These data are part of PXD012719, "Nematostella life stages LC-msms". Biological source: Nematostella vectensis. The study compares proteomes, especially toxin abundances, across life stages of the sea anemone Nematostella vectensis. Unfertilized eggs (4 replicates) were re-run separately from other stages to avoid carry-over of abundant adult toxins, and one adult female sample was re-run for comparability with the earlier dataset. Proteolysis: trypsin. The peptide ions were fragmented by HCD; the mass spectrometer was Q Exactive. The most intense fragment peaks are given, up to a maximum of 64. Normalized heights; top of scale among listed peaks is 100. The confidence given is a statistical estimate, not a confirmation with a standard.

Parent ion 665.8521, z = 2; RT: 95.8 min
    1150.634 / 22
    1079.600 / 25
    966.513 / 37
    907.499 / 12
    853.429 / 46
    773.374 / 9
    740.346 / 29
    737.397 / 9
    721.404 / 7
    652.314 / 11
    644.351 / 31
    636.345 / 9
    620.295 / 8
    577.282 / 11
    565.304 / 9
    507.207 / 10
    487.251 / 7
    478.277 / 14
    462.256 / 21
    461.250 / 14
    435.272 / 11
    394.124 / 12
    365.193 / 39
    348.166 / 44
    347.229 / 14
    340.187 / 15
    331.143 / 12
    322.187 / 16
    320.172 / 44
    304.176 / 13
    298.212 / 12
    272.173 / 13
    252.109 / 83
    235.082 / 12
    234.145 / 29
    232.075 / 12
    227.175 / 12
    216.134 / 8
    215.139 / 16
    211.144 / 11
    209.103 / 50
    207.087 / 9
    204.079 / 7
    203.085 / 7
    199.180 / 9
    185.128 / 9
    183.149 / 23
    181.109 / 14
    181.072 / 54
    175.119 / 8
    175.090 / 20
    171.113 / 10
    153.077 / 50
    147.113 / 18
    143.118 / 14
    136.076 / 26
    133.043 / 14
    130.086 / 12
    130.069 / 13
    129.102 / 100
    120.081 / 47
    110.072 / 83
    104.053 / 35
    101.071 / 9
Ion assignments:
- 175.119: y1
- 853.429: y7
- 966.513: y8
- 1079.600: y9
- 1150.634: y10
- 181.072: b1
- 252.109: b2
- 365.193: b3
- 478.277: b4
- 153.077: a1
- 298.212: internal AIL
- 101.071: imm. Q
- 110.072: imm. H
Best hit: [+43.0058]-HAILQAVHENR
Chance of being right: 80%
Precursor neutral mass: 1329.690 Da